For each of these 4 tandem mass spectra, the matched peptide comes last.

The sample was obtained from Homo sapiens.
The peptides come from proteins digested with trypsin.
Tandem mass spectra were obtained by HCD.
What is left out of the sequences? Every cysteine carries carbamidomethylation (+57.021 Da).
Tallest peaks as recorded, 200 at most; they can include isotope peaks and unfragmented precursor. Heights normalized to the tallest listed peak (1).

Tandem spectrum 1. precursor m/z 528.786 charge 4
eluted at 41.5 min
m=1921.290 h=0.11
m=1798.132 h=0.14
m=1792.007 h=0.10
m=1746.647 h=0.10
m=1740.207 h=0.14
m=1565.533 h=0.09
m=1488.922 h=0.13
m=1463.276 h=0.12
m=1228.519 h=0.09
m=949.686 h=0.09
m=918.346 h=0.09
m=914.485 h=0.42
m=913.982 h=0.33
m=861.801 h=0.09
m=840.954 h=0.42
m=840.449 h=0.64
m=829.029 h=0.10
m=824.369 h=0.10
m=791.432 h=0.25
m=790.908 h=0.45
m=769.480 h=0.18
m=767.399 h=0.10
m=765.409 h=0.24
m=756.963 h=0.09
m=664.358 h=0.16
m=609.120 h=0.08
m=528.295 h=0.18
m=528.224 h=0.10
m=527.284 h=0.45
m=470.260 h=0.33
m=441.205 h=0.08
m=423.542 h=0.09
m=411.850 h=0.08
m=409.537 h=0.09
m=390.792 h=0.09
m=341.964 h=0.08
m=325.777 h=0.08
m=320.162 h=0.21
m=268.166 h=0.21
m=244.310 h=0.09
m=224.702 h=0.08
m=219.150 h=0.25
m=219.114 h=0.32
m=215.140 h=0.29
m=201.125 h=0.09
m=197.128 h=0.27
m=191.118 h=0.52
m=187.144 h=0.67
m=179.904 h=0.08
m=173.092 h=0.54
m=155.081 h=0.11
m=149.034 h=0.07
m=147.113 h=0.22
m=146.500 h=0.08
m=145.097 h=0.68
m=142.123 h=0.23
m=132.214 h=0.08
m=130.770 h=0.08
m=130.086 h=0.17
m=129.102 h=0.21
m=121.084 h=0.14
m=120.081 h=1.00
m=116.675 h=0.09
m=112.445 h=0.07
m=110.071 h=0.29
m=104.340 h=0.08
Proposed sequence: ITAFVVERGFGGITHGPPEK
Certainty: 0.90
Lower-ranked matches: -
Source protein: Very long-chain specific acyl-CoA dehydrogenase, mitochondrial (ACADVL, P49748)
Fragment matches: 110.07 [imm H] | 120.08 [imm F] | 121.08 [imm F+i] | 129.10 [y1-H2O] | 130.09 [y1-NH3] | 147.11 [y1] | 187.14 [a2] | 197.13 [b2-H2O] | 215.14 [b2] | 268.17 [b3-H2O] | 320.16 [int. TAF] | 470.26 [y4] | 790.91 [y15²⁺] | 840.45 [y16²⁺] | 840.95 [y16²⁺+i] | 913.98 [y17²⁺] | 914.49 [y17²⁺+i]

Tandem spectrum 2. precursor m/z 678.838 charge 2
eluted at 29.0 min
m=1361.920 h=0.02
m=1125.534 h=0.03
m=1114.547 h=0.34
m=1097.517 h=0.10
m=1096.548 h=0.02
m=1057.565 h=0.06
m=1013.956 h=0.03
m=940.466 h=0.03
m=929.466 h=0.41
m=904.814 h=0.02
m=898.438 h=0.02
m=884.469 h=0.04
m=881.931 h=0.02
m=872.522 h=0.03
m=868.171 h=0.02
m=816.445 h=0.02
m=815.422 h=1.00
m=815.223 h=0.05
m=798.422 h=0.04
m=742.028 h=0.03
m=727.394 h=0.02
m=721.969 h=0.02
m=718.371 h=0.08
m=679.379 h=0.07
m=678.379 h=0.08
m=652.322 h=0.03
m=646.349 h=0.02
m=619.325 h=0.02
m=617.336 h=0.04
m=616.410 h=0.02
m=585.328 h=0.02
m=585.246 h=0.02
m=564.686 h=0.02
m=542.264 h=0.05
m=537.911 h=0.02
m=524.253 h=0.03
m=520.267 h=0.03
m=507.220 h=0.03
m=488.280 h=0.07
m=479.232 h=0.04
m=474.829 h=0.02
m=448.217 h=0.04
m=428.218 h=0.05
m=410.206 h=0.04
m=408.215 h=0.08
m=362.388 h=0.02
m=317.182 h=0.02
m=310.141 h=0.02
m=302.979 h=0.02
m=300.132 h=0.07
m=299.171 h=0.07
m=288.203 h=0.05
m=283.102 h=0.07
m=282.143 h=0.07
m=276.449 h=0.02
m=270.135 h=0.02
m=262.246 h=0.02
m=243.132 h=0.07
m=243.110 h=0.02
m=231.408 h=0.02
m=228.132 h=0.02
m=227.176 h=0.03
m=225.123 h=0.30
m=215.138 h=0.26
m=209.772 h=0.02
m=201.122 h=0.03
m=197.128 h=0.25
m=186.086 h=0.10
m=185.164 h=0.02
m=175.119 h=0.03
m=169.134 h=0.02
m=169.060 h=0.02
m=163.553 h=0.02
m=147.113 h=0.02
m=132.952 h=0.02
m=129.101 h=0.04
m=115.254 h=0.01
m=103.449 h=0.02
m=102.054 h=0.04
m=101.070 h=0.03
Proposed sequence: (+42.01)-SLGQNPTEAELR
Certainty: 0.99
Lower-ranked matches: -
Source protein: Calmodulin-like protein 3 (CALML3, P27482)
Fragment matches: 101.07 [imm Q] | 102.05 [a1] | 175.12 [y1] | 186.09 [int. GQ] | 215.14 [a2] | 225.12 [b2-H2O] | 243.11 [int. QN] | 243.13 [b2] | 282.14 [b3-H2O] | 288.20 [y2] | 299.17 [int. LGQ] | 300.13 [int. GQN] | 408.22 [y7²⁺] | 410.21 [b4-H2O] | 428.22 [b4] | 488.28 [y4] | 520.27 [y9-H2O²⁺] | 524.25 [b5-H2O] | 542.26 [b5] | 617.34 [y5] | 718.37 [y6] | 815.42 [y7] | 929.47 [y8] | 1096.55 [y10-H2O] | 1097.52 [y10-NH3] | 1114.55 [y10]

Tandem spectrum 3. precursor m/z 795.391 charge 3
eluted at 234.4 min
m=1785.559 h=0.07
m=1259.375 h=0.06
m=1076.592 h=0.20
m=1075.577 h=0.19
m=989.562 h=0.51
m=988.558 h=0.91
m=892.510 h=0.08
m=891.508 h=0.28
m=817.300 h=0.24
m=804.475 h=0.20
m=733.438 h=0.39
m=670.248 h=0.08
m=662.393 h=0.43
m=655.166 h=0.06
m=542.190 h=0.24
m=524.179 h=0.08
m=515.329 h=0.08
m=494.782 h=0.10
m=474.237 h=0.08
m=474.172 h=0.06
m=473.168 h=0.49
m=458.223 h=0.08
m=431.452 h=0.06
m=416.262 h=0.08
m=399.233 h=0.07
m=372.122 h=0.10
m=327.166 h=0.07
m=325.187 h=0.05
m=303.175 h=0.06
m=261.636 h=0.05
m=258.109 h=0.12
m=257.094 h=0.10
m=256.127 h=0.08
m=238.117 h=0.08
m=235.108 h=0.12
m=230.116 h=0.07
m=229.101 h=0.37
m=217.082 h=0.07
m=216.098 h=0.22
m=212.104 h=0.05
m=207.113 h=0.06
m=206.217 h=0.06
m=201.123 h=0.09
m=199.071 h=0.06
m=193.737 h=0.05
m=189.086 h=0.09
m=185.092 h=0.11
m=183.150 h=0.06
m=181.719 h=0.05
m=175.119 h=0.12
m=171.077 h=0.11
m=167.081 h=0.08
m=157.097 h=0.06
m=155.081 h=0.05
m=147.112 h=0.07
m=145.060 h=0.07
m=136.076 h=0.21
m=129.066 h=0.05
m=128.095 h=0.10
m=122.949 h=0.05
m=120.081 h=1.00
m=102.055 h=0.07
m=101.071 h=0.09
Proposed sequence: CLDTSQELSGAFSPSAAFVLQR
Certainty: 0.90
Lower-ranked matches: -
Source protein: Fibronectin type III domain-containing protein 3B (FNDC3B, Q53EP0)
Fragment matches: 101.07 [imm Q] | 102.06 [imm E] | 120.08 [imm F] | 129.07 [int. GA] | 145.06 [int. SG] | 157.10 [int. SP-CO] | 167.08 [int. SP-H2O] | 171.08 [int. TS-H2O] | 175.12 [y1] | 185.09 [int. SP] | 189.09 [int. TS] | 199.07 [int. DT-H2O] | 201.12 [int. LS] | 207.11 [int. FS-CO] | 212.10 [int. SAA-H2O] | 216.10 [int. SQ] | 217.08 [int. DT] | 230.12 [int. SAA] | 235.11 [int. FS] | 258.11 [int. QE] | 303.18 [y2] | 327.17 [int. PSAA] | 399.23 [y3-NH3] | 416.26 [y3] | 458.22 [int. SQEL] | 474.24 [int. PSAAF] | 494.78 [y9²⁺] | 515.33 [y4] | 662.39 [y5] | 733.44 [y6] | 804.48 [y7] | 817.30 [b7-NH3] | 891.51 [y8] | 892.51 [y8+i] | 988.56 [y9] | 989.56 [y9+i] | 1075.58 [y10]

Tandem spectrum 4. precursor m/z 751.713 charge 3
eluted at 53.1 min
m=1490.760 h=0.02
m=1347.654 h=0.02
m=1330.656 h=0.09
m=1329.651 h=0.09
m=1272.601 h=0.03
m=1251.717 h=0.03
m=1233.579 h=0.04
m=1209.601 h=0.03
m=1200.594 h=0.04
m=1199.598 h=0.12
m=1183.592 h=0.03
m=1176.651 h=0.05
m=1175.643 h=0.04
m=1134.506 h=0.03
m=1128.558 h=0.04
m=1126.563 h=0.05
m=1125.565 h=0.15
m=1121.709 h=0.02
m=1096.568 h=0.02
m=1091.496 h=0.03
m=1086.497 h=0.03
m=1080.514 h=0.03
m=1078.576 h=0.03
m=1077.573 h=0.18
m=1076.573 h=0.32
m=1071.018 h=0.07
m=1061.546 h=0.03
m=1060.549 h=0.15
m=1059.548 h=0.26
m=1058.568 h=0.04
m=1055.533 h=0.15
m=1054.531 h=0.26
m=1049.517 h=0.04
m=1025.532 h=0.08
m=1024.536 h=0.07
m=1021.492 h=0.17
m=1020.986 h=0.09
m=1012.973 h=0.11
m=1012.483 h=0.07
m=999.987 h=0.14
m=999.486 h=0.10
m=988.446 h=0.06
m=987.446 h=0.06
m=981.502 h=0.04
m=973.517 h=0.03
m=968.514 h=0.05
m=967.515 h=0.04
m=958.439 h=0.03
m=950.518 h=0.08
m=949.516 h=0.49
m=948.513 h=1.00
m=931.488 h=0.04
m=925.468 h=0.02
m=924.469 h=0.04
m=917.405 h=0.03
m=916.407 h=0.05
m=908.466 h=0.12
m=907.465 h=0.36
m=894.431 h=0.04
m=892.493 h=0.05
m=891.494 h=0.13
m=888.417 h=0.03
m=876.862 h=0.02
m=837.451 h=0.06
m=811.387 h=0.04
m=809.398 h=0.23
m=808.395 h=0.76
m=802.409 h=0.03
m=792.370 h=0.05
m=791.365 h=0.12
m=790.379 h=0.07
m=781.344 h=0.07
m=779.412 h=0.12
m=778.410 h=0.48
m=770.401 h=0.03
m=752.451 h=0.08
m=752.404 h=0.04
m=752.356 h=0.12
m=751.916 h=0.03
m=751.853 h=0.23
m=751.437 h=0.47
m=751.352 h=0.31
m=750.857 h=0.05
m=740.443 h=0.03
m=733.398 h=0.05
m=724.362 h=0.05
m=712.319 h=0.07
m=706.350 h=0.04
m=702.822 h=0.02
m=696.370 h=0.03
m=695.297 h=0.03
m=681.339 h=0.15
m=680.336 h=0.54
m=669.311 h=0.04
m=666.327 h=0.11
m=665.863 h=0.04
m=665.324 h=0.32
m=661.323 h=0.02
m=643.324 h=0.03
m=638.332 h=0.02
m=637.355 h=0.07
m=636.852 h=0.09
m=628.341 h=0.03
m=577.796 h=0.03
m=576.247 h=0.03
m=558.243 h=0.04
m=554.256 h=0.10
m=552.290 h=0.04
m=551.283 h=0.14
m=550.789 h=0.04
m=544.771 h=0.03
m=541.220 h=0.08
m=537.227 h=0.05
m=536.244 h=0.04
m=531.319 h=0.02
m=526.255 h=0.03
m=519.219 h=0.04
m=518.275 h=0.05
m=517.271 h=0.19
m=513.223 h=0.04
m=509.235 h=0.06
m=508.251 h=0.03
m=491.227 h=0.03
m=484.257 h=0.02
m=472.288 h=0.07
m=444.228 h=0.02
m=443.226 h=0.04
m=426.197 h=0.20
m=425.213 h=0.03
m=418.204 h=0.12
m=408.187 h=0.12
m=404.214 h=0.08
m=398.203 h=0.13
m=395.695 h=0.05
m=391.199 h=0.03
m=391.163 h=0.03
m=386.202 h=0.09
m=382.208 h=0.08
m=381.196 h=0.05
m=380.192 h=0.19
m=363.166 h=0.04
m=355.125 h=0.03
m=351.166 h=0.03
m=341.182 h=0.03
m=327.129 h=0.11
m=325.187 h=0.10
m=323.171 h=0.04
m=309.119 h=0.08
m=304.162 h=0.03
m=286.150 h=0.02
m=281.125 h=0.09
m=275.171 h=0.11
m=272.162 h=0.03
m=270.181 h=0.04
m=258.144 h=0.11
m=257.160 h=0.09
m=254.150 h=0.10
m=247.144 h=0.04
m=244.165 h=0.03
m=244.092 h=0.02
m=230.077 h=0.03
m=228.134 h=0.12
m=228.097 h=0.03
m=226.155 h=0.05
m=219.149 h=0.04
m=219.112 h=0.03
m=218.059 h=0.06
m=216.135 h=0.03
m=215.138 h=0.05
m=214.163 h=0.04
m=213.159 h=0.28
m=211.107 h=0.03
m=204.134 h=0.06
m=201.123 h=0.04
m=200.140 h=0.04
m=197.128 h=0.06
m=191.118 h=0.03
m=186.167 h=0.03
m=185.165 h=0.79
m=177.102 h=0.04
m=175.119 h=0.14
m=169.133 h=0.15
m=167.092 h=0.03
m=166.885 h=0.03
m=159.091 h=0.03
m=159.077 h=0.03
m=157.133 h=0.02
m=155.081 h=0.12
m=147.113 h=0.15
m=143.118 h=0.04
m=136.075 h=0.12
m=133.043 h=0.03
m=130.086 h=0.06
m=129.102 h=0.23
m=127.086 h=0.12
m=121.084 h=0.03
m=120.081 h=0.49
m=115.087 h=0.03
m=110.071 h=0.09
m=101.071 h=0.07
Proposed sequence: (+43.01)-IVGCSVHKGFAFVQYVNER
Certainty: 0.85
Lower-ranked matches: IVGCSVHK(+43.01)GFAFVQYVNER [0.10]
Source protein: Heterogeneous nuclear ribonucleoproteins C1/C2 (HNRNPC, P07910)
Fragment matches for the leading candidate: 101.07 [imm Q] | 110.07 [imm H] | 120.08 [imm F] | 121.08 [imm F+i] | 129.10 [a1] | 133.04 [imm C(cam)] | 136.08 [imm Y] | 175.12 [y1] | 286.15 [y2-H2O] | 304.16 [y2] | 391.20 [int. VQY] | 395.70 [y6-H2O²⁺] | 418.20 [y3] | 517.27 [y4] | 518.28 [y4+i] | 680.34 [y5] | 681.34 [y5+i] | 790.38 [y6-H2O] | 791.37 [y6-NH3] | 792.37 [y6-NH3+i] | 808.40 [y6] | 809.40 [y6+i] | 907.47 [y7] | 908.47 [y7+i] | 924.47 [b8] | 925.47 [b8+i] | 981.50 [b9] | 999.49 [y17²⁺] | 999.99 [y17²⁺+i] | 1054.53 [y8] | 1055.53 [y8+i] | 1125.57 [y9] | 1126.56 [y9+i] | 1128.56 [b10] | 1199.60 [b11] | 1200.59 [b11+i] | 1329.65 [y11] | 1330.66 [y11+i]